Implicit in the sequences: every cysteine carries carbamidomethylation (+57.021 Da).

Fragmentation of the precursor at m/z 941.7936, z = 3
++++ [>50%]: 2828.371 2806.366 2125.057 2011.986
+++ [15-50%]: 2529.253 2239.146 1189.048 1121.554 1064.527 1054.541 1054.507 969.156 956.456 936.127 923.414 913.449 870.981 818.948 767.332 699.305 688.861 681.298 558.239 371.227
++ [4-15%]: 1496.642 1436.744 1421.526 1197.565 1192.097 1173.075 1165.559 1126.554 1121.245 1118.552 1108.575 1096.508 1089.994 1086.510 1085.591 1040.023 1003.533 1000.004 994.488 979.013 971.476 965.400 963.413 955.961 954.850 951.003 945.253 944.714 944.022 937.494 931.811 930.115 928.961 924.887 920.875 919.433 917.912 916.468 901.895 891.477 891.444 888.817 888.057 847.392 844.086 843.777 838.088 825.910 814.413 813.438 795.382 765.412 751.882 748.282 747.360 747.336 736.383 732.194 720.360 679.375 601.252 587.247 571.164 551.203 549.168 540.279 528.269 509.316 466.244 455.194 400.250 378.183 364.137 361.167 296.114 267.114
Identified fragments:
378.183  y3 +CAK
747.336  y7
1054.507  y10 +HGL
751.882  y14++
955.961  y18++
2011.986  y19 +T
2125.057  y20 +L
2529.253  y24
699.305  b6
913.449  b8 +LT
1173.075  b22++
681.298  b6-H2O
825.910  b15-H2O++
267.114  a2
936.127  parent-NH3+++
371.227  internal GSLL
455.194  internal YFGS
Proposed sequence: MYFGSLLTGVDHLPHTHGLPGNTCAK (0.90)
Formula: C125H191N35O36S2
Monoisotopic mass: 2822.3632 Da
Precursor error: -1.5 ppm
Share of listed intensity explained: 30%
Backbone bonds with an ion: 9 of 25
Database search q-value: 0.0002
From protein: Omega-aminotransferase (aptA, Q9A3Q9)
Protein positions: 163-188
Neutral mass: 2822.359 Da
Order not shown by the fragments: M1-Y2, F3-L6, G9-H12, L13-T16, H17-L19, P20-N22, C24-K26

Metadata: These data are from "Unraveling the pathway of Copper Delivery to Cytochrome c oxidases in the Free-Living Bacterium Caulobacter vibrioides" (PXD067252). The sample analysed here came from Caulobacter vibrioides NA1000. For digestion, trypsin was used. Note that the instrument was timsTOF Pro.